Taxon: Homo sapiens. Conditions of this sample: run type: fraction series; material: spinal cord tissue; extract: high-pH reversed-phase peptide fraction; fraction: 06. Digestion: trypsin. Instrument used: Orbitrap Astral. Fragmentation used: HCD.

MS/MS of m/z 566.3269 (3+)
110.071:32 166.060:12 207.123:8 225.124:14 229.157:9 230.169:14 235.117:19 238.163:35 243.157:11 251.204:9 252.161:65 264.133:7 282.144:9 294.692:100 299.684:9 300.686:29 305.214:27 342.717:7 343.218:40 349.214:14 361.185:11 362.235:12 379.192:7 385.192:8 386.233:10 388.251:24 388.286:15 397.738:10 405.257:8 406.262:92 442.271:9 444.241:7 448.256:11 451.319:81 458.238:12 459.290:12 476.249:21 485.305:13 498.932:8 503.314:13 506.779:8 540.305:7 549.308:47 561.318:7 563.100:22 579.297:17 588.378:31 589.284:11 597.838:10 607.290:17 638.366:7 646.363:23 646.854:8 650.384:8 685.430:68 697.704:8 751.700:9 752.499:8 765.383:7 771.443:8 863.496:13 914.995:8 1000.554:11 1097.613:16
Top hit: [TMTpro]-TPPPPSMPHK[TMTpro] - near certain
Chemical formula: C65[13C]14H127N15[15N]4O19S
Explained intensity: 57%
Bond coverage: 7 of 9
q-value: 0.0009
Protein match: Gamma-adducin (ADD3, Q9UEY8)
Residues: 12-21
Species: Homo sapiens
Peptide ends: one end was not made by the enzyme
Order not fixed by the main ion series: P5-M7
Peak identities: 451.32 is y1+ | 588.38 is y2+ | 294.69 is y2++ | 685.43 is y3+ | 343.22 is y3++ | 1000.55 is y6+ | 1097.61 is y7+ | 549.31 is y7++ | 597.84 is y8++ | 646.36 is y9++ | 406.26 is b1+ | 503.31 is b2+ | 540.31 is y7-H2O++ | 485.31 is b2-H2O+ | 863.50 is b6-H2O+ | 207.12 is int. PH-CO | 235.12 is int. PH | 264.13 is int. PPS-H2O | 282.14 is int. PPS | 476.25 is int. PPPPS | 607.29 is int. PPPPSM | 110.07 is imm. H | 305.21 is whole tag